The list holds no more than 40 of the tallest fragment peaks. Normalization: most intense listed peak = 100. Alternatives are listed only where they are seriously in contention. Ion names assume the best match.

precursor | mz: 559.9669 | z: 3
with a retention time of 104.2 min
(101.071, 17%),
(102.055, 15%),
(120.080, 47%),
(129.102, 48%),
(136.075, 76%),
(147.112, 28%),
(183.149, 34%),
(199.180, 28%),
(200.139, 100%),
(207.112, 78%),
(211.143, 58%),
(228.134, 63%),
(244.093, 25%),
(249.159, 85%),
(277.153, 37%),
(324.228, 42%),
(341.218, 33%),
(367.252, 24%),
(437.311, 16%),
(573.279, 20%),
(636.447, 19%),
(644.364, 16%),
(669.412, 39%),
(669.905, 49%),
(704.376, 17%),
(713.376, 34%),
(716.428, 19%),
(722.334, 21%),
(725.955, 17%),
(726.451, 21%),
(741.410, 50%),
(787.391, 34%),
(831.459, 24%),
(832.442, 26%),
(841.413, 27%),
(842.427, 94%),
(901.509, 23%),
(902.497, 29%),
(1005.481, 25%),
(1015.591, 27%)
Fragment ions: 129.102 (y1-H2O); 120.080 (imm F); 147.112 (y1); 102.055 (imm E)
Match: TAFNVVPVVAEVTGM[+15.9949]K
Chance of being right: 0.60

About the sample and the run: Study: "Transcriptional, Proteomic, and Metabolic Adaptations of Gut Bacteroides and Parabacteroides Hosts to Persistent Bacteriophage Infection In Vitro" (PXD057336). The peptides result from digestion with trypsin. The peptide ions were fragmented by HCD; the mass spectrometer was Orbitrap Exploris 480.